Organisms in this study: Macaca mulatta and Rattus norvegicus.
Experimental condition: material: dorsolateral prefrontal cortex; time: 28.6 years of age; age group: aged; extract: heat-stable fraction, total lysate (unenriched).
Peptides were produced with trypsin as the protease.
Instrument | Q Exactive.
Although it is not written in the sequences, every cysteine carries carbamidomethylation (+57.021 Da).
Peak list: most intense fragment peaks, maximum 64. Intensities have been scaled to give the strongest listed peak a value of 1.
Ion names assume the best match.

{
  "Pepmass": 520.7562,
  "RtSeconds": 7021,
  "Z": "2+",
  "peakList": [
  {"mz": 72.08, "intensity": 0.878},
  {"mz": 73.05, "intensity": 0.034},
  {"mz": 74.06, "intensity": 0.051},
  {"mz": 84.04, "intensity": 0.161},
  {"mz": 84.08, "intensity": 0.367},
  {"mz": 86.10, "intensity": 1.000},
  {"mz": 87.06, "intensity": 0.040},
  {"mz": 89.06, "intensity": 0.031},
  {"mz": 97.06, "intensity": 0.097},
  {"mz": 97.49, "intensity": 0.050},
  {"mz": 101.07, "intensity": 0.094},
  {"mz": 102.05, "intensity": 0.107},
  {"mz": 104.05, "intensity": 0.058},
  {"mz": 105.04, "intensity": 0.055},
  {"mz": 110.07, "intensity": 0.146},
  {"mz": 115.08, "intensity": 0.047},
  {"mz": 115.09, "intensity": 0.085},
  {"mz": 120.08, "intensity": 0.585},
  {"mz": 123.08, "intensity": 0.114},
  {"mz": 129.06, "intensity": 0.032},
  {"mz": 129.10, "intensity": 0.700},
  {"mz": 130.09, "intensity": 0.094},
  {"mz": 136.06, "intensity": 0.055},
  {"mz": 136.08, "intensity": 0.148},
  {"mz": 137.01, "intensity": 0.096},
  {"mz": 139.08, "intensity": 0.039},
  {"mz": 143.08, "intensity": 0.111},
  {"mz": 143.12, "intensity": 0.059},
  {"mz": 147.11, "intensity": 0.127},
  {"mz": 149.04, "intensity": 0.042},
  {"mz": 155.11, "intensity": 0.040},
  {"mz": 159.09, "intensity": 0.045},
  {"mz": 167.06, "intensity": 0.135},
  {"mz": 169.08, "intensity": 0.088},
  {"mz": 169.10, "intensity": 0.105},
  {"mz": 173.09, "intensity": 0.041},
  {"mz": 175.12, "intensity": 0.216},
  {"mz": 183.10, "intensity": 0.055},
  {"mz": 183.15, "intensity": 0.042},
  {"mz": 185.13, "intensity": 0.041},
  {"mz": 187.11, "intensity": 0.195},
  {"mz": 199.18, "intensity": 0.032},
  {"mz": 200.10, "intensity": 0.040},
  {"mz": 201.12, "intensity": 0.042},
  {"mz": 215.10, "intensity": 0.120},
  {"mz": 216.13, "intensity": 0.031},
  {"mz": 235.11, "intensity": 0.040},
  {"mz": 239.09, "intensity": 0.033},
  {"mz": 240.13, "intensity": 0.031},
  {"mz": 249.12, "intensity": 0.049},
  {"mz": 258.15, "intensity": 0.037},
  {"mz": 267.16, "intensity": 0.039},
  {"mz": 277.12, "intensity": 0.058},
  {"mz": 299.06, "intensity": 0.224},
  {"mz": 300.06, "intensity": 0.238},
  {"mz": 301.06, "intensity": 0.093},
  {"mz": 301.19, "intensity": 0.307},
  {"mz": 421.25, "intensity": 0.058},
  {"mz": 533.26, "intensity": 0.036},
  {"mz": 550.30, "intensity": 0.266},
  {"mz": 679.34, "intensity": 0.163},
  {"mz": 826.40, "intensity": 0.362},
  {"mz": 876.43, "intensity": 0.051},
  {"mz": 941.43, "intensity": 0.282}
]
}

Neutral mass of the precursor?
The m/z less the proton mass (1.00728), all multiplied by 2, is 1039.498 Da.

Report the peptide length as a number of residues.
Peptide length = 8 residues.

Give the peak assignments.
{"y1+": 175.12, "y3+": 421.25, "y4+": 550.30, "y5+": 679.34, "y6+": 826.40, "y7+": 941.43, "b2+": 215.10, "a2+": 187.11, "immonium V": 72.08, "immonium E-H2O": 84.04, "immonium E": 102.05, "immonium F": 120.08}

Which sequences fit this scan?
#1 VDFEEFVR | secure

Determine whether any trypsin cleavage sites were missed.
None.

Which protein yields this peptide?
Calcium-binding protein 1 (Cabp1, O88751, Rattus norvegicus), residues 287 to 294; the same sequence is also encoded elsewhere (other genes: 5).

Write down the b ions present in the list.
b2.

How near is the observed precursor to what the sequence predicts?
Since the calculated m/z is 520.7560, the error works out to +0.4 ppm.